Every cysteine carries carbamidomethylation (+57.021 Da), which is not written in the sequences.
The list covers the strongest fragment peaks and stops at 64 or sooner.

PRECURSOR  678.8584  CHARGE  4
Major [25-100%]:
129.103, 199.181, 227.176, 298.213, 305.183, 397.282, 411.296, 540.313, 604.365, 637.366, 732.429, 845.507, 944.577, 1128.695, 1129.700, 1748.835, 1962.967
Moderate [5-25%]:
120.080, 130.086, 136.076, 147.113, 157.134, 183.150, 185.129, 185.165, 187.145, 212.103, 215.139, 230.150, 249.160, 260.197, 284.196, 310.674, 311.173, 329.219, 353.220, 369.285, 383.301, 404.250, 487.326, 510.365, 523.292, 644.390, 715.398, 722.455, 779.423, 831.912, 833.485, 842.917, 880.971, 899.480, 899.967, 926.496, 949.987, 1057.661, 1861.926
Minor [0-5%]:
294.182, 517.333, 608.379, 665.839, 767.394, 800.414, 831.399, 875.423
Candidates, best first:
1. TKVPNPLTISTTEM[+15.9949]EKFYENILK, probability 0.99
Molecular formula: C122H198N28O39S | Error: -1.7 ppm | Explained intensity: 34% | Backbone bonds with an ion: 15 of 22 | Protein's organism: Plasmodium falciparum | Observed mass: 2711.404 Da
Fragment annotation:
637.366 b6
540.313 b5
1748.835 y14
732.429 b7-H2O
1962.967 y16
129.103 y1-H2O
1861.926 y15
187.145 y3++
260.197 y2
329.219 b3
147.113 y1
230.150 b2
523.292 b5-NH3
926.496 y7
136.076 imm(Y)
311.173 int(VPN)
120.080 imm(F)
130.086 y1-NH3
779.423 y6
833.485 b8-H2O
310.674 b6-NH3++
487.326 y4
831.399 y13++
665.839 y10++
Probable second peptide in the scan: LIALVIQSIVSAK, charge 2, m/z 677.94; its peaks: b2 227.176, b3 298.213, y3 305.183, y4 404.250, b4 411.296, b5 510.365, y5 517.333, y6 604.365, y8 845.507, y9 944.577, y10 1057.661, y11 1128.695

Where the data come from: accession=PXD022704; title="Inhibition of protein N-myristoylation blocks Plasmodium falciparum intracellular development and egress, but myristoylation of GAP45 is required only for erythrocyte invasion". Taxonomy: Plasmodium falciparum 3D7. Sample conditions: strain: 3D7; material: schizont-stage parasites (saponin-lysed infected erythrocytes); treatment: vehicle (DMSO); time: 11 hours labelling, 34 to 45 hours post-invasion; medium: RPMI 1640 with Albumax II; extract: YnMyr-labelled proteins, neutravidin enriched. Proteolysis: trypsin. MS used: Q Exactive.